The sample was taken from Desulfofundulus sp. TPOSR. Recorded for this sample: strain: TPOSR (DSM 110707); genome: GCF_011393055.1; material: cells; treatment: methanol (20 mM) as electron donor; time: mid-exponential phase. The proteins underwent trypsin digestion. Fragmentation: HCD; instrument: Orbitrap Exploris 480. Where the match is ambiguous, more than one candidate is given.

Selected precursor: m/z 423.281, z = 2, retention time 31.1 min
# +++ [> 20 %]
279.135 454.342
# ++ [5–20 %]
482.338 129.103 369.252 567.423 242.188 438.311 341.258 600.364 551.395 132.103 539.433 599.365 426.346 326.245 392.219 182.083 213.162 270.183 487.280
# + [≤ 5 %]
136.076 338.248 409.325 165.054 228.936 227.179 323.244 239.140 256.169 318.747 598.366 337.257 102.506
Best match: LKVILPY
Match confidence: 0.95
Mods: none
Molecular formula: C43H72N8O9
Explained intensity: 61%
Bond coverage: 5 of 6
From protein: Uncharacterized protein (SAMN02745219_00279, A0A1M6B2R5)
Position in protein: 185-191
Observed mass: 844.547 Da
Fragment ions:
immonium Y 136.076
y1 182.083
internal VI 213.162
internal IL 227.179
b2 242.188
y2 279.135
b3-H2O 323.244
internal VIL 326.245
b3 341.258
y3 392.219
a4 426.346
b4 454.342
a5 539.433
b5 567.423